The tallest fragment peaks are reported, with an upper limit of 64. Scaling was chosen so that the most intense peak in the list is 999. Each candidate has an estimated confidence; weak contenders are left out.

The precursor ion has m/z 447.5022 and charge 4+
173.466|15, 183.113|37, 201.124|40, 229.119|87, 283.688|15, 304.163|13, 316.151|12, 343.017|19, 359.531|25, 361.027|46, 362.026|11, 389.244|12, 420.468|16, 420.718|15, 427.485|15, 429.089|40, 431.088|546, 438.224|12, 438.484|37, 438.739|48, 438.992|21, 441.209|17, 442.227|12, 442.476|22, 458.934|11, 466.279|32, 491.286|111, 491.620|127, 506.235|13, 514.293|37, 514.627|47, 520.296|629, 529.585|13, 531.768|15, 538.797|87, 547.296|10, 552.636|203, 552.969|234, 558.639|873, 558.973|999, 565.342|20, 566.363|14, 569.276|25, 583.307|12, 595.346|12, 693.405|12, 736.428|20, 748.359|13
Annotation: 201.124: a2, 229.119: b2, 316.151: b3, 359.531: y9+++, 458.934: y12+++, 466.279: y3, 491.286: y13+++, 491.620: y13+++ isotope, 520.296: y14+++, 538.797: y9++, 547.296: int. QVYR, 558.639: y15+++, 558.973: y15+++ isotope, 565.342: y4, 583.307: b6, 693.405: y5, 736.428: y13++
Match: IDSPGLKPASQQVYRK
Confidence in the match: very high
Modifications: none
Monoisotopic mass: 1785.9737 Da
Precursor error: +3.3 ppm
Bond coverage: 9 of 15
Protein's organism: Mus musculus
Order not fixed by the main ion series: G5-L6, P8-Q11, Y14-K16

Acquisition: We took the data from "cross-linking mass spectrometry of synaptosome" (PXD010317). Species: Mus musculus. Conditions of this sample: run type: fraction series; strain: C57BL/6; material: cerebellum; extract: synaptosome fraction; treatment: DSSO cross-linking; fraction: SCX fraction 18. Digestion of the proteins employed trypsin. How were the spectra acquired? On LTQ Orbitrap Elite, using CID.